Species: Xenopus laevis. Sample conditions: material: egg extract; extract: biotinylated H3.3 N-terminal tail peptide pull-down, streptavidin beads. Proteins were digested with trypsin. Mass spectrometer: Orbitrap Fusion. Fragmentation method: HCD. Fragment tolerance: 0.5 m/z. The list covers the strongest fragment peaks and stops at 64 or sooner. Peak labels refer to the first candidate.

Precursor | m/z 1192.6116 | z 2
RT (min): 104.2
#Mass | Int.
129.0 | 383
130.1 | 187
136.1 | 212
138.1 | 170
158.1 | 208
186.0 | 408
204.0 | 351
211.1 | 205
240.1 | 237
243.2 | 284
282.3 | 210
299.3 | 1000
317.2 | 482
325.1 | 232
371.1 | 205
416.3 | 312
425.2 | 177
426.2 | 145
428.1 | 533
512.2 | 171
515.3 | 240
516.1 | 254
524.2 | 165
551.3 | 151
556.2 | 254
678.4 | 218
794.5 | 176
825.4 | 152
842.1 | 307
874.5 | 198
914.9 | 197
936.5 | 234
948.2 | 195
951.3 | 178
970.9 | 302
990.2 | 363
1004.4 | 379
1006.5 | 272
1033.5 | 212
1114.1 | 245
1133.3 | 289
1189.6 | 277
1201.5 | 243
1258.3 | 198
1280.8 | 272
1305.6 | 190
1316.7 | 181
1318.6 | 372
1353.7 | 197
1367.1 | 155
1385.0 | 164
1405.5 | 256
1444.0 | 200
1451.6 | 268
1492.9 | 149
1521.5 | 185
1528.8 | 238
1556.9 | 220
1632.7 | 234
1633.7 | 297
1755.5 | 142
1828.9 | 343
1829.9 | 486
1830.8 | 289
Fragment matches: 129.0 -> y1-H2O; 136.1 -> immonium Y; 158.1 -> a2; 186.0 -> b2; 299.3 -> b3 or y3-H2O; 317.2 -> y3; 416.3 -> y4; 428.1 -> b4; 515.3 -> y5; 556.2 -> b5; 678.4 -> y6; 914.9 -> y16++; 936.5 -> b9-NH3; 1004.4 -> y8; 1189.6 -> y10; 1318.6 -> y11; 1632.7 -> y14; 1828.9 -> y16
Putative IDs:
1) NALEQPVSNLENAYYYVVGLK	99%
Modifications: none
Formula: C109H166N26O34
Theoretical neutral mass: 2383.2060 Da
Error: +1.1 ppm
Bond coverage: 11 of 20
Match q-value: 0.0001
Neutral mass: 2383.209 Da
Order taken from the database: N1-A2, L3-E4, P6-V7, S8-L10, N12-A13, G19-K21